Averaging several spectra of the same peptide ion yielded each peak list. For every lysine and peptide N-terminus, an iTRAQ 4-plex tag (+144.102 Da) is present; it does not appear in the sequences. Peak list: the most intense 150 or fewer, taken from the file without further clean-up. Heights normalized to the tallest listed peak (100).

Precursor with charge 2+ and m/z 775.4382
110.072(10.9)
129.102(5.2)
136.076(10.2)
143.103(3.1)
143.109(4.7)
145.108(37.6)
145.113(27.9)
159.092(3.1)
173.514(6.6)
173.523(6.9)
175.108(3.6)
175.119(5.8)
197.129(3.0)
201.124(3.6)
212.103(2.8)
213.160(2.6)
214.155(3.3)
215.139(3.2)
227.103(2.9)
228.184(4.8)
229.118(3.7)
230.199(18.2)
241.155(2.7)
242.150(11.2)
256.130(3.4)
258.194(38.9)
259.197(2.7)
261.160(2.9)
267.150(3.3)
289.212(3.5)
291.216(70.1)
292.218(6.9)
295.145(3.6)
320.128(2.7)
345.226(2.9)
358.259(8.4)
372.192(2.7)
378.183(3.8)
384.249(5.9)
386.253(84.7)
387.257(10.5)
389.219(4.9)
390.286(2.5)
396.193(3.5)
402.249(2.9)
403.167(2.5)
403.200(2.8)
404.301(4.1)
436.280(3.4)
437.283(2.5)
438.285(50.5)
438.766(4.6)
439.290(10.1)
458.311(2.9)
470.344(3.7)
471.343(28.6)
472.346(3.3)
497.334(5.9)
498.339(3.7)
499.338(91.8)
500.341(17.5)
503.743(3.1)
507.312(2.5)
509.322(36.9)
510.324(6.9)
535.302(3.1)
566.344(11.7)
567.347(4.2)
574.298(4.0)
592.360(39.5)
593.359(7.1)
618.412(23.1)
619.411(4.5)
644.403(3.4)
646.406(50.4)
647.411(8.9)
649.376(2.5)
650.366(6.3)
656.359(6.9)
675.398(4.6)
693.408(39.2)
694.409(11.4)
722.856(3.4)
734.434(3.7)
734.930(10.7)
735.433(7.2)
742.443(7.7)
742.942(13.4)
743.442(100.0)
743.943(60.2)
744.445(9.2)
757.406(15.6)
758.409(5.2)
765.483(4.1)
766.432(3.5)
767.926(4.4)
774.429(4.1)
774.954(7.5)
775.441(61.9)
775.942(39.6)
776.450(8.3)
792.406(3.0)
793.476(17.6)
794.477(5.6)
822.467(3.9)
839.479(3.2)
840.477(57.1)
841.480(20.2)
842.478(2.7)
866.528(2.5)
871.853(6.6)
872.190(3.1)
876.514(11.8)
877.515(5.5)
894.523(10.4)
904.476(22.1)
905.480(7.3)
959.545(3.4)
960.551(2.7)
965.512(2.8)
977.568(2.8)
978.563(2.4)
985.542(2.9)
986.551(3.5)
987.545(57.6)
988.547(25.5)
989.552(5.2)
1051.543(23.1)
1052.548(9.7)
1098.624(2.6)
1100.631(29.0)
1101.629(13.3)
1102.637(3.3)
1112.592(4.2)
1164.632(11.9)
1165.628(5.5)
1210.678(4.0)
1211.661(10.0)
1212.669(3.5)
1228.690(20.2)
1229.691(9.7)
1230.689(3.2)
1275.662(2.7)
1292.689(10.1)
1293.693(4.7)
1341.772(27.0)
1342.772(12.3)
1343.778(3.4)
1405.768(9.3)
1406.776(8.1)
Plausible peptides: {"LQLFFTM[Oxidation]AFK": "firm, 99%"}
Mods: oxidation on M7 | Calculated monoisotopic mass: 1548.8618 Da | Share of listed intensity explained: 79% | Backbone bonds with an ion: 9 of 9 | Protein's organism: Plasmodium falciparum
Fragment ions: 145.108 intact tag, 214.155 internal QL-CO, 230.199 a1, 242.150 internal QL, 258.194 b1, 259.197 b1 M+1, 261.160 internal LF, 267.150 internal FF-CO, 291.216 y1, 292.218 y1 M+1, 295.145 internal FF, 320.128 internal TM[Oxidation]A, 358.259 a2, 378.183 internal FFT-H2O, 386.253 b2, 387.257 b2 M+1, 389.219 internal QLF, 396.193 internal FFT, 438.285 y2, 439.290 y2 M+1, 471.343 a3, 472.346 a3 M+1, 499.338 b3, 500.341 b3 M+1, 509.322 y3, 510.324 y3 M+1, 592.360 y4-CH4SO, 593.359 y4-CH4SO M+1, 618.412 a4, 619.411 a4 M+1, 646.406 b4, 647.411 b4 M+1, 656.359 y4, 693.408 y5-CH4SO, 694.409 y5-CH4SO M+1, 743.442 prec-CH4SO^2+, 743.943 prec-CH4SO^2+ M+1, 744.445 prec-CH4SO^2+ M+2, 757.406 y5, 758.409 y5 M+1, 765.483 a5, 766.432 prec-H2O^2+, 775.441 prec^2+, 775.942 prec^2+ M+1, 776.450 prec^2+ M+2, 793.476 b5, 794.477 b5 M+1, 840.477 y6-CH4SO, 841.480 y6-CH4SO M+1, 842.478 y6-CH4SO M+2, 866.528 a6, 876.514 b6-H2O, 877.515 b6-H2O M+1, 894.523 b6, 904.476 y6, 905.480 y6 M+1, 977.568 b7-CH4SO, 978.563 b7-CH4SO M+1, 987.545 y7-CH4SO, 988.547 y7-CH4SO M+1, 989.552 y7-CH4SO M+2, 1051.543 y7, 1052.548 y7 M+1, 1100.631 y8-CH4SO, 1101.629 y8-CH4SO M+1, 1102.637 y8-CH4SO M+2, 1112.592 b8, 1164.632 y8, 1165.628 y8 M+1, 1228.690 y9-CH4SO, 1229.691 y9-CH4SO M+1, 1230.689 y9-CH4SO M+2, 1275.662 y9-NH3, 1292.689 y9, 1293.693 y9 M+1

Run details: Sample organism: Plasmodium falciparum. MS2 fragmentation method: HCD.